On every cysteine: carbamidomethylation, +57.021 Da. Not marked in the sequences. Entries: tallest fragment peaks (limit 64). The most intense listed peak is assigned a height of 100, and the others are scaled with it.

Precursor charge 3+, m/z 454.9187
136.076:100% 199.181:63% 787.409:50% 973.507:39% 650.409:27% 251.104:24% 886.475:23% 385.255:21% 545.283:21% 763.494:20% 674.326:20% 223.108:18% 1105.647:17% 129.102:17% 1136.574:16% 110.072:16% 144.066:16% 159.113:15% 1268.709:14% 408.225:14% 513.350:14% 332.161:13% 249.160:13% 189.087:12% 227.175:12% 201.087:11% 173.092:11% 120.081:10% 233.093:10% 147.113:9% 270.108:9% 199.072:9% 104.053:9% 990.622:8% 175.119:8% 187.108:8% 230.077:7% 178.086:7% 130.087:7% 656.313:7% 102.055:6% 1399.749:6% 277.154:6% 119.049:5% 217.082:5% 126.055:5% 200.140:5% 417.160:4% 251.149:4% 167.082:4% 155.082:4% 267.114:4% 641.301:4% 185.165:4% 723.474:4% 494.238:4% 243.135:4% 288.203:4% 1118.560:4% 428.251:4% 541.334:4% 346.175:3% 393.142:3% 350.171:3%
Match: IIYSVLEHNFK (99%)
PTMs: none
Molecular formula: C65H99N15O17
Bonds covered: 8 of 10
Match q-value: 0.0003
Protein match: Glycine--tRNA ligase (NEMVEDRAFT_v1g162025, A7RRU7)
Residues: 531-541
Organism: Nematostella vectensis
Fragment matches: immonium E at 102.055, immonium H at 110.072, immonium F at 120.081, y1-H2O at 129.102, y1-NH3 at 130.087, immonium Y at 136.076, y1 at 147.113, int SV-CO at 159.113, int SV at 187.108, a2 at 199.181, int YS-CO at 223.108, b2 at 227.175, int YS-H2O at 233.093, int LE at 243.135, int YS at 251.104, y2-NH3 at 277.154, int YSV-H2O at 332.161, int YSV at 350.171, y3 at 408.225, int LEHN at 494.238, y4 at 545.283, y5-H2O at 656.313, y5 at 674.326, y6 at 787.409, y7 at 886.475, y8 at 973.507, y9-H2O at 1118.560, y9 at 1136.574

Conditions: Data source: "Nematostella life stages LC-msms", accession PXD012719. The material is from Nematostella vectensis. Digestion enzyme: trypsin. For these measurements the instrument was Q Exactive. Processing: isotope clusters collapsed and converted to charge 1; other peaks left as measured.